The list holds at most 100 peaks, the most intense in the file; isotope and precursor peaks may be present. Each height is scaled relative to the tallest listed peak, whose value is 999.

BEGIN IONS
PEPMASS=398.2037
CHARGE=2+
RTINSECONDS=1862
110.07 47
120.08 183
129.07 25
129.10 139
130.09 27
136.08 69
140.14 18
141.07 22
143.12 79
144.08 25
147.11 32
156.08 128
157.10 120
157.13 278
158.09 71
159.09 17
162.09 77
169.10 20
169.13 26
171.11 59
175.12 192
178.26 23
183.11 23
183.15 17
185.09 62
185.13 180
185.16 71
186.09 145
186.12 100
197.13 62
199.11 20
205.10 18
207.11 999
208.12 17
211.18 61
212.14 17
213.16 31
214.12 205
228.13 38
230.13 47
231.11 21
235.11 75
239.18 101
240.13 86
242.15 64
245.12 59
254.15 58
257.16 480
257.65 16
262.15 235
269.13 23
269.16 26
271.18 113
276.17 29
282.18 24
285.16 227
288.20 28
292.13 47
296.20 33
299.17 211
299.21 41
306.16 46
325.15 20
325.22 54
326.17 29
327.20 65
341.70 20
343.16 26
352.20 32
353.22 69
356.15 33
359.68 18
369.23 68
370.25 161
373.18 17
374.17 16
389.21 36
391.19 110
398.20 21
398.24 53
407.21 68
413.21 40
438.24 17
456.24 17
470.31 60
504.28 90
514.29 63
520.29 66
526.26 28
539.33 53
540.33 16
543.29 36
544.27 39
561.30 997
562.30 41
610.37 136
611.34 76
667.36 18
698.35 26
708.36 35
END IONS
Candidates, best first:
1) SFGLESR - secure
Monoisotopic mass: 794.3923 Da
Error: +0.7 ppm
Intensity explained: 38%
Bond coverage: 6 of 6
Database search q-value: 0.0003
Order not fixed by the main ion series: none
What each peak is: 175.12 [y1 +R]; 262.15 [y2 +S]; 391.19 [y3 +E]; 504.28 [y4 +L]; 561.30 [y5 +G]; 708.36 [y6 +F]; 235.11 [b2 +SF]; 292.13 [b3 +G]; 158.09 [y1-NH3]; 245.12 [y2-NH3]; 373.18 [y3-H2O]; 374.17 [y3-NH3]; 543.29 [y5-H2O]; 544.27 [y5-NH3]; 207.11 [a2]; 398.20 [p 2+]; 120.08 [imm(F)]; 208.12 [a2 isotope]; 562.30 [y5 isotope]

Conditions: The sample analysed here came from Moorella thermoacetica ATCC 39073. Experimental condition: strain: ATCC 39073. The protein sample was treated with trypsin for digestion. Mass spectrometer: Orbitrap Fusion Lumos. Fragmentation method: HCD.